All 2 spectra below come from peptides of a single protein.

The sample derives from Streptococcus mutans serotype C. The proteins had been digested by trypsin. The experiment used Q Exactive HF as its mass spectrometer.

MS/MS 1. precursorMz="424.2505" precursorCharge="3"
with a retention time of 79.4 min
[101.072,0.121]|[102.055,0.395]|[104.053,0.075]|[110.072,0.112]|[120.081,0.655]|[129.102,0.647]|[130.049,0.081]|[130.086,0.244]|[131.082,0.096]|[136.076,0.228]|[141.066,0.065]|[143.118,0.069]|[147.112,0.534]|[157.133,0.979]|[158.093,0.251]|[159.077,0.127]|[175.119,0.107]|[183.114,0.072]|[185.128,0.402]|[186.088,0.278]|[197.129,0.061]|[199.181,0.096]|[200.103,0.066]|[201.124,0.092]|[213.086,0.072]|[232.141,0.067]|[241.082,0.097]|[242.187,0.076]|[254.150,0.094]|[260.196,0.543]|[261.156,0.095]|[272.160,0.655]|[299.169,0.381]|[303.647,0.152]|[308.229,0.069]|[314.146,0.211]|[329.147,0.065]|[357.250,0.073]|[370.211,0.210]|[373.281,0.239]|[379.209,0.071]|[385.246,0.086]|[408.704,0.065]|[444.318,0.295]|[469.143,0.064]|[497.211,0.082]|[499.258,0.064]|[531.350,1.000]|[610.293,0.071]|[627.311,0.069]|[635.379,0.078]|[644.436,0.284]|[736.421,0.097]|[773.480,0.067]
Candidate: AINAQEISALIK - 99%
Peak labels:
m/z 101.072: Imm-Q
m/z 102.055: Imm-E
m/z 129.102: y1-H2O
m/z 130.086: y1-NH3
m/z 131.082: SA-CO internal
m/z 141.066: SA-H2O internal
m/z 147.112: y1
m/z 157.133: a2
m/z 158.093: NA-CO internal
m/z 159.077: SA internal
m/z 183.114: IS-H2O internal
m/z 185.128: b2
m/z 186.088: NA internal
m/z 200.103: AQ internal
m/z 201.124: IS internal
m/z 242.187: y2-H2O
m/z 254.150: ISA-H2O internal
m/z 260.196: y2
m/z 272.160: ISA internal
m/z 299.169: b3
m/z 314.146: NAQ internal
m/z 329.147: AQE internal
m/z 370.211: b4
m/z 373.281: y3
m/z 385.246: ISAL internal
m/z 444.318: y4
m/z 531.350: y5
m/z 627.311: b6
m/z 644.436: y6
m/z 773.480: y7

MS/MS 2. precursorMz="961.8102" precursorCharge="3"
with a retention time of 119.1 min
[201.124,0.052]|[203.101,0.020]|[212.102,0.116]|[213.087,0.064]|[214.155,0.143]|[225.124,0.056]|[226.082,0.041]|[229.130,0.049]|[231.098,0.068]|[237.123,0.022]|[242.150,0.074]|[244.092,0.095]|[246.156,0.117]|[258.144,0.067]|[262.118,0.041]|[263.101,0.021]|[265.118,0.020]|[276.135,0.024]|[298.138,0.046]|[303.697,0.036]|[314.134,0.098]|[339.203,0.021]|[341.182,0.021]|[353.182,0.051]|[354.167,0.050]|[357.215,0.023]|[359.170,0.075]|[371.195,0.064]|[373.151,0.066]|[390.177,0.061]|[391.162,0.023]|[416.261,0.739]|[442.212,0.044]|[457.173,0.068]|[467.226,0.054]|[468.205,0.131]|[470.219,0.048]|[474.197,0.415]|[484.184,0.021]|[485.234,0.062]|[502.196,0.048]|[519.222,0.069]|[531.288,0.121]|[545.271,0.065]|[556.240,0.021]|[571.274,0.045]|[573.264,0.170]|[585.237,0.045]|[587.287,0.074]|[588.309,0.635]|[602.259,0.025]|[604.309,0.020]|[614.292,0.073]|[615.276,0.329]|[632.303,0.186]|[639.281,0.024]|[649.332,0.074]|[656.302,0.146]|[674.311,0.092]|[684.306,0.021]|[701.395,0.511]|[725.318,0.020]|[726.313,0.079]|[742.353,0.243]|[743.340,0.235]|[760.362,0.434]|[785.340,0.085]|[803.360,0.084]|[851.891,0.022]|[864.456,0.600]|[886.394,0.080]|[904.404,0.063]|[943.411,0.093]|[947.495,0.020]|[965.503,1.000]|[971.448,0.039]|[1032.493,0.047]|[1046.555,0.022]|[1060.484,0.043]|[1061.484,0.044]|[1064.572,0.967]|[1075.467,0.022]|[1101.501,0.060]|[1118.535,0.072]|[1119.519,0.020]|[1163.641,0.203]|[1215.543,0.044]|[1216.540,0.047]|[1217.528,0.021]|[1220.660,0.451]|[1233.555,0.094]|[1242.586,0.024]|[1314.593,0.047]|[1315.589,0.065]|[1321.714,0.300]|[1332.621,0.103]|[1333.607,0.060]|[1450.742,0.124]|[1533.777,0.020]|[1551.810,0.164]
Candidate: QIENFQPNFDVTETGVVTYIGDGIAR - 99%
Peak labels:
m/z 201.124: VT internal
m/z 203.101: TE-CO internal
m/z 212.102: PN internal
m/z 213.087: TE-H2O internal
m/z 214.155: a2
m/z 225.124: b2-NH3
m/z 226.082: EN-H2O internal
m/z 229.130: y2-NH3
m/z 231.098: TE internal
m/z 237.123: TY-CO internal
m/z 242.150: b2
m/z 244.092: EN internal
m/z 246.156: y2
m/z 258.144: TGV internal
m/z 262.118: NF internal
m/z 263.101: FD internal
m/z 265.118: TY internal
m/z 276.135: FQ internal
m/z 353.182: b3-H2O
m/z 354.167: b3-NH3
m/z 357.215: TGVV internal
m/z 359.170: PNF internal
m/z 371.195: b3
m/z 373.151: ENF-H2O internal
m/z 390.177: NFQ internal
m/z 391.162: ENF internal
m/z 416.261: y4
m/z 467.226: b4-H2O
m/z 468.205: b4-NH3
m/z 474.197: PNFD internal
m/z 485.234: b4
m/z 519.222: ENFQ internal
m/z 531.288: y5
m/z 573.264: PNFDV internal
m/z 588.309: y6
m/z 604.309: a5
m/z 614.292: b5-H2O
m/z 615.276: b5-NH3
m/z 632.303: b5
m/z 674.311: PNFDVT internal
m/z 701.395: y7
m/z 742.353: b6-H2O
m/z 743.340: b6-NH3
m/z 760.362: b6
m/z 864.456: y8
m/z 947.495: y9-H2O
m/z 965.503: y9
m/z 971.448: b8
m/z 1046.555: y10-H2O
m/z 1064.572: y10
m/z 1101.501: b9-NH3
m/z 1118.535: b9
m/z 1163.641: y11
m/z 1215.543: b10-H2O
m/z 1216.540: b10-H2O 13C
m/z 1220.660: y12
m/z 1233.555: b10
m/z 1315.589: b11-NH3
m/z 1321.714: y13
m/z 1332.621: b11
m/z 1450.742: y14
m/z 1533.777: y15-H2O
m/z 1551.810: y15

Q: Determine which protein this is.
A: ATP synthase subunit alpha (atpA, P95787).

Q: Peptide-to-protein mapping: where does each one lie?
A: AINAQEISALIK (2-13), QIENFQPNFDVTETGVVTYIGDGIAR (15-40).

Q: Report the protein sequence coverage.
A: Residue count: 38 covered of 501 total (8%).